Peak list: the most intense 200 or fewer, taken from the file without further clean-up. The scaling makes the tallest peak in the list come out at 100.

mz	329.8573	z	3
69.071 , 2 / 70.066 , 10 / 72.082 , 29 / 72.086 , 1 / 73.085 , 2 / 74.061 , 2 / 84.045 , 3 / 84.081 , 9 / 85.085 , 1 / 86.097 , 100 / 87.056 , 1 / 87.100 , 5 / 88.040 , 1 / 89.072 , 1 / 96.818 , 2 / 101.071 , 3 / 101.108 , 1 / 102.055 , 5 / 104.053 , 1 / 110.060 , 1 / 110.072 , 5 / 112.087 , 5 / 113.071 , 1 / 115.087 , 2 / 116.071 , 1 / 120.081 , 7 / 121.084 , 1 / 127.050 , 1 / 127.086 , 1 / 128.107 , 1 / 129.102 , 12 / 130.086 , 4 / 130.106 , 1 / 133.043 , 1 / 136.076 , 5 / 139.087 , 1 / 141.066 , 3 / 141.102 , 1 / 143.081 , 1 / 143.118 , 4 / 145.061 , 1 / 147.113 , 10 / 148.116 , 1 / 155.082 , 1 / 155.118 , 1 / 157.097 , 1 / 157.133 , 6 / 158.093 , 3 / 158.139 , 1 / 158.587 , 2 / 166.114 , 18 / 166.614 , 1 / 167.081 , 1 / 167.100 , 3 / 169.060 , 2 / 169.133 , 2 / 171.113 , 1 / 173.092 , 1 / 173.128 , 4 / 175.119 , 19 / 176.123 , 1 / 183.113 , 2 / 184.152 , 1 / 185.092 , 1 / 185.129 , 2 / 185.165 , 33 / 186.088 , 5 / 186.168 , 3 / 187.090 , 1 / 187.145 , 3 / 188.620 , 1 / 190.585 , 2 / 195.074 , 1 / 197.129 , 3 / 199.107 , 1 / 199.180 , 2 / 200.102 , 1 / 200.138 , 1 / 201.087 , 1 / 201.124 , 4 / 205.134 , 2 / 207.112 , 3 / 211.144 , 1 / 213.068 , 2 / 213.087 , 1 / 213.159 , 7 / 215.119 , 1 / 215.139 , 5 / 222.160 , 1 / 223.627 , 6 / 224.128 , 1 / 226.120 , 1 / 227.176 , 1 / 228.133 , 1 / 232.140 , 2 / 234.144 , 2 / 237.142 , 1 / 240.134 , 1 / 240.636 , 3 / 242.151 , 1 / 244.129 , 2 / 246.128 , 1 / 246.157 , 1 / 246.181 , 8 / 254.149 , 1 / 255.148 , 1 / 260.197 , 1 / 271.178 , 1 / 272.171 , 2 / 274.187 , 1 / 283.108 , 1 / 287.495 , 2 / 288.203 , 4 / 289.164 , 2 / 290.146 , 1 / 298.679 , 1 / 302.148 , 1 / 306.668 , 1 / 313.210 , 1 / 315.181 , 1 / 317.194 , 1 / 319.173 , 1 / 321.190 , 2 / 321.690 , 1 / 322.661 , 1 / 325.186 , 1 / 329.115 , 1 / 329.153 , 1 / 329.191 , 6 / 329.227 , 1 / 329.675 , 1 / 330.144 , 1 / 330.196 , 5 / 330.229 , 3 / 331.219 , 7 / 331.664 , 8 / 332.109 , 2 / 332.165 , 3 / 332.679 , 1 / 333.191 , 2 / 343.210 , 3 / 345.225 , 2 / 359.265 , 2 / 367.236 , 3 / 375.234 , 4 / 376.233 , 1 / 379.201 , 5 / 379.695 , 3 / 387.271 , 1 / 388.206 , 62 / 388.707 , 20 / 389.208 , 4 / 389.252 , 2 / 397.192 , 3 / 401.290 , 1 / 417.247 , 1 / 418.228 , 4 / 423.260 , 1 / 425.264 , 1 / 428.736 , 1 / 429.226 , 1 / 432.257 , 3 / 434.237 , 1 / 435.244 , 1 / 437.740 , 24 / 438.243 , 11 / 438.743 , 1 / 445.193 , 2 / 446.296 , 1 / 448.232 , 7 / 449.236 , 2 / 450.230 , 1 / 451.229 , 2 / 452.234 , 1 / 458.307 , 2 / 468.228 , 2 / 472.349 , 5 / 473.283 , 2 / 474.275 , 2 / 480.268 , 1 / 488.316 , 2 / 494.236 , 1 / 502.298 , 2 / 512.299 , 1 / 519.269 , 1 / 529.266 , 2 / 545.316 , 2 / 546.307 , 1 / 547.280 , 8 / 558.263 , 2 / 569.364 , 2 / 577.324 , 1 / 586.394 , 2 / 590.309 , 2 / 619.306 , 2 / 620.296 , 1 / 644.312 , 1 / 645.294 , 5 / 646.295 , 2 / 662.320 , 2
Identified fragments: 72.08 [V immonium], 73.09 [V immonium isotope], 84.05 [E-H2O immonium], 86.10 [L/I immonium], 87.10 [L/I immonium isotope], 88.04 [D immonium], 102.06 [E immonium], 112.09 [R-NH3 immonium], 158.09 [y1-NH3], 166.11 [y2++], 166.61 [y2++ isotope], 173.13 [int. LS-CO], 175.12 [y1], 176.12 [y1 isotope], 183.11 [int. LS-H2O], 185.17 [a2], 186.17 [a2 isotope], 201.12 [int. LS], 213.16 [b2], 223.63 [y3++], 224.13 [y3++ isotope], 313.21 [y2-H2O], 322.66 [y5-H2O++], 331.66 [y5++], 332.11 [int. SED], 332.17 [y5++ isotope], 379.20 [y6-H2O++], 379.70 [y6-NH3++], 388.21 [y6++], 388.71 [y6++ isotope], 389.21 [y6++ 2nd isotope], 428.74 [y7-H2O++], 437.74 [y7++], 438.24 [y7++ isotope], 438.74 [y7++ 2nd isotope], 445.19 [int. LSED], 558.26 [y4-NH3], 644.31 [y5-H2O], 645.29 [y5-NH3], 646.30 [y5-NH3 isotope], 662.32 [y5]
Suggested sequence: LVLSEDRR (0.99)
Elemental formula: C41H74N14O14; Theoretical neutral mass: 986.5509 Da; Precursor error: -0.8 ppm; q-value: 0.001; Observed mass: 986.550 Da; Order not shown by the fragments: S4-E5

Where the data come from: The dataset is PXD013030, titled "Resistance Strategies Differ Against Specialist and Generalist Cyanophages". Recorded for this sample: organism: Synechococcus; treatment: uninfected. The protease used was trypsin. How were the spectra acquired? On Q Exactive, using HCD.